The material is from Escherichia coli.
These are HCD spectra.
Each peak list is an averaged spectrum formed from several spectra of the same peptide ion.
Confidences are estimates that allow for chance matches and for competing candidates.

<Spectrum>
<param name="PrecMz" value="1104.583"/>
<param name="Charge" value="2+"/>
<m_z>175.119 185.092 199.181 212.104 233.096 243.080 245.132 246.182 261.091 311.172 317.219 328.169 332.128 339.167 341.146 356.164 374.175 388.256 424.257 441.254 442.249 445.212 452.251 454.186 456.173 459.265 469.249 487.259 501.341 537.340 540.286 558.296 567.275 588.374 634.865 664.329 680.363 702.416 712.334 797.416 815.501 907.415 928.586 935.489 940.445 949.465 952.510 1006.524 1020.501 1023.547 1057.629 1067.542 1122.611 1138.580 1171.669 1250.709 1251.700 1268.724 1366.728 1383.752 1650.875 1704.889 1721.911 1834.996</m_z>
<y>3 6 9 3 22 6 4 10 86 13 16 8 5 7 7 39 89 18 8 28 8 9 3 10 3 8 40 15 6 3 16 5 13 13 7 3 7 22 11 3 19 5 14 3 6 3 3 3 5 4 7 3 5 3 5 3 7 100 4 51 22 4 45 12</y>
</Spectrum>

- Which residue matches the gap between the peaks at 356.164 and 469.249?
  The interval measures 113.085 and matches leucine or isoleucine (L/I), residue mass 113.084.

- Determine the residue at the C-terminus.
  K = lysine.

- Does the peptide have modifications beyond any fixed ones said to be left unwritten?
  Yes, it bears cyclisation to pyroglutamate on E1.

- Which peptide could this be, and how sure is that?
  E[-18.0106]MLIADGIDPNELLNSLAAVK 0.99

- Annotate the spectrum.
  int(PN) 212.104
b2 243.080
int(ML) 245.132
y2 246.182
y3 317.219
a3 328.169
int(PNE) 341.146
b3 356.164
y4 388.256
a4 441.254
int(DPNE) 456.173
b4 469.249
y5 501.341
b5 540.286
y6 588.374
y12 2+ 634.865
y7 702.416
b7 712.334
y8 815.501
y9 928.586
b9 940.445
y10 1057.629
y11 1171.669
y12-H2O 1250.709
y12-NH3 1251.700
y12 1268.724
y13-NH3 1366.728
y13 1383.752
y16-H2O 1650.875
y17-H2O 1721.911
y18-H2O 1834.996

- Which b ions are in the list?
  b2, b3, b4, b5, b7 and b9.

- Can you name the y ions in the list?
  y2, y3, y4, y5, y6, y7, y8, y9, y10, y11, y12 and y13.